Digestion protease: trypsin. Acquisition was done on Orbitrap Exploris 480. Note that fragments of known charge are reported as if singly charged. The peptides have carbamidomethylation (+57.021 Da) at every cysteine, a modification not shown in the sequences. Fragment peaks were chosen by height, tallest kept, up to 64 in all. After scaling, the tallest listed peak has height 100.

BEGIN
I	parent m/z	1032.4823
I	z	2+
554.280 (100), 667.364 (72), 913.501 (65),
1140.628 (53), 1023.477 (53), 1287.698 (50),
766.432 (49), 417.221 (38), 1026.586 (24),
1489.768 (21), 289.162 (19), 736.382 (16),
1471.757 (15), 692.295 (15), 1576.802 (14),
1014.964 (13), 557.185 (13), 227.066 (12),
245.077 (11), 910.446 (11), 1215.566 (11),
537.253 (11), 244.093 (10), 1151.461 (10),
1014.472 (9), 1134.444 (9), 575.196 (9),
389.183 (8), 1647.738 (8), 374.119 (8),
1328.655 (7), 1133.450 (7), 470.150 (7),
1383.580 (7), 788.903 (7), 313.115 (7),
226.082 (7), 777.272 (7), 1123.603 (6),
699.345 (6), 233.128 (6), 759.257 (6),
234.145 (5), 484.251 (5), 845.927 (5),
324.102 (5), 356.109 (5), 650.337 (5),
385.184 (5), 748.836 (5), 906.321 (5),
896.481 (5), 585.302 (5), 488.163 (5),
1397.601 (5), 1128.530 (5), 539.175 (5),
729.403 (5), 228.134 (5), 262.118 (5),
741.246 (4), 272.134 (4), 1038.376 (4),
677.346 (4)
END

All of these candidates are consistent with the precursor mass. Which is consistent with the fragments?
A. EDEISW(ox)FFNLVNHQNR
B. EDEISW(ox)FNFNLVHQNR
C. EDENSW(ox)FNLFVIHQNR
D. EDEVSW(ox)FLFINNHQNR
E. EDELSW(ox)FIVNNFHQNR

Chosen: C (EDENSW(ox)FNLFVIHQNR).

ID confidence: 90%
What each peak is: 226.082 [int EN-H2O], 227.066 [b2-H2O], 228.134 [int NL], 244.093 [int EN], 245.077 [b2], 262.118 [int FN], 272.134 [y2-NH3], 289.162 [y2], 356.109 [b3-H2O], 374.119 [b3], 417.221 [y3], 470.150 [b4-H2O], 488.163 [b4], 537.253 [y4-NH3], 554.280 [y4], 557.185 [b5-H2O], 575.196 [b5], 650.337 [y5-NH3], 667.364 [y5], 759.257 [b6-H2O], 766.432 [y6], 777.272 [b6], 788.903 [y12++], 845.927 [y13++], 896.481 [y7-NH3], 906.321 [b7-H2O], 910.446 [y14++], 913.501 [y7], 1023.477 [precursor-H2O++], 1026.586 [y8], 1038.376 [b8], 1123.603 [y9-NH3], 1133.450 [b9-H2O], 1134.444 [b9-NH3], 1140.628 [y9], 1151.461 [b9], 1287.698 [y10], 1397.601 [b11], 1489.768 [y11], 1576.802 [y12], 1647.738 [b13]